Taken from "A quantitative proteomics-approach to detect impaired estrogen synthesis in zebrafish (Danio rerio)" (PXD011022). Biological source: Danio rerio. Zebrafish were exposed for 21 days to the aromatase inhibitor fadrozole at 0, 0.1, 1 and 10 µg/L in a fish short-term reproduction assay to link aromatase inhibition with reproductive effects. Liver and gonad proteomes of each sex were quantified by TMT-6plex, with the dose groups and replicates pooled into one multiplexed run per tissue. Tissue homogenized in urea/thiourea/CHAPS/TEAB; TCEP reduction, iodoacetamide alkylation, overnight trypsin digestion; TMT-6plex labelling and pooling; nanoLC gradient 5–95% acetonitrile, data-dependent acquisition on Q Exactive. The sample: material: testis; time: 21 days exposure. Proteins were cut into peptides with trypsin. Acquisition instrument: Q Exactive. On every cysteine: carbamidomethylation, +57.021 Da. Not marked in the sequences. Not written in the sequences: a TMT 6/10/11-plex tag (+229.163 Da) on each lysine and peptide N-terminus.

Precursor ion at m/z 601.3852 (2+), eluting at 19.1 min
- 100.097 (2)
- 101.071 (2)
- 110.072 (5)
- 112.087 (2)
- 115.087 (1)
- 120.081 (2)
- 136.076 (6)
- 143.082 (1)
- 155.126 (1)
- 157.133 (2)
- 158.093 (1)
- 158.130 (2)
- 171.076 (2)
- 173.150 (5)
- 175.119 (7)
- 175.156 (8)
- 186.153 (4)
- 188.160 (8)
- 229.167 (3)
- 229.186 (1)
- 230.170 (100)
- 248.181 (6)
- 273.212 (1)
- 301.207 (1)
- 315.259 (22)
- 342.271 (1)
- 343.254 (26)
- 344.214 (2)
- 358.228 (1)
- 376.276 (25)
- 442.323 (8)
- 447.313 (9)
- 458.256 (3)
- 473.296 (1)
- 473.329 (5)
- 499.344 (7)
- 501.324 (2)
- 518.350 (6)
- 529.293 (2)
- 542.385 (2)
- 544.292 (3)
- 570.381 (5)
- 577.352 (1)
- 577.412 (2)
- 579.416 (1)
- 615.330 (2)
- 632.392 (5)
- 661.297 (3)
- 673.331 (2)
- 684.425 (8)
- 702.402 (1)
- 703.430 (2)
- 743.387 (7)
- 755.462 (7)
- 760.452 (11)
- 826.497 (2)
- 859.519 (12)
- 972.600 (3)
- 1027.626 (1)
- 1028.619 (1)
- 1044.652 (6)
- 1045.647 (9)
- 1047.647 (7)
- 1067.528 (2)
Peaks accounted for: {"230.170": "intact tag", "315.259": "a1+", "343.254": "b1+", "376.276": "y1+", "442.323": "b2+", "447.313": "y2+", "499.344": "b3+", "501.324": "y3-NH3+", "518.350": "y3+", "542.385": "a4+", "570.381": "b4+", "632.392": "y4+", "684.425": "b5+", "703.430": "y5+", "755.462": "b6+", "760.452": "y6+", "826.497": "b7+", "859.519": "y7+"}
Best hit: IVGANAAK - firm
Elemental formula: C48[13C]8H98N12[15N]2O14; Calculated mass: 1200.7596 Da; Precursor error: -3.1 ppm; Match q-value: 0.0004; Protein match: Glycerol-3-phosphate dehydrogenase [NAD(+)] (gpd1b, Q7T1E0)